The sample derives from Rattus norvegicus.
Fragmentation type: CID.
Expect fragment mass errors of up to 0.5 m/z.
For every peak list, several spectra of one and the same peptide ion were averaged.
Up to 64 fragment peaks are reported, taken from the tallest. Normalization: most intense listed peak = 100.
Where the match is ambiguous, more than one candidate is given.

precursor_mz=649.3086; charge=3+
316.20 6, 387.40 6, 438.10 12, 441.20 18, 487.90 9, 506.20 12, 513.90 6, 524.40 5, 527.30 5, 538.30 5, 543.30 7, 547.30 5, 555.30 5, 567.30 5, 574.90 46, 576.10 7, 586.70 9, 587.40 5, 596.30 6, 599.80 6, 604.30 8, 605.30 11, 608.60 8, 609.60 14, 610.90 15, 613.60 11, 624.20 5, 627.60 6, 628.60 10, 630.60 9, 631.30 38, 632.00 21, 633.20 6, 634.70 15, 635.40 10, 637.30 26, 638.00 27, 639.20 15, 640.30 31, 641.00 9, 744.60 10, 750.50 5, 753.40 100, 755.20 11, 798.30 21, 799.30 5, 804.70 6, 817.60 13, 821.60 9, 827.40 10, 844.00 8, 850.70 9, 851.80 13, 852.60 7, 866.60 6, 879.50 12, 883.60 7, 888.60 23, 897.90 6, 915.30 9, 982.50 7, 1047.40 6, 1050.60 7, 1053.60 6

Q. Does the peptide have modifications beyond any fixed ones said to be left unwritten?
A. Yes, as follows: carbamidomethylation on C12.

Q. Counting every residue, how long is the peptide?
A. 17 residues.

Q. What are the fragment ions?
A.
ion	m/z
y(6)	827.40
y(8)	1047.40
y(8) 2+	524.40
y(9) 2+	574.90
y(12) 2+	753.40
y(13) 2+	817.60
y(15) 2+	888.60
b(5)	441.20
b(6)	538.30
b(8)	798.30
b(12) 2+	640.30
y(15)-H2O 2+	879.50
b(12)-H2O 2+	631.30
b(8) isotope	799.30

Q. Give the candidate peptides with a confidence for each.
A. GIAAQPLFTGYC[Carbamidomethyl]NYENK (near certain, 99%)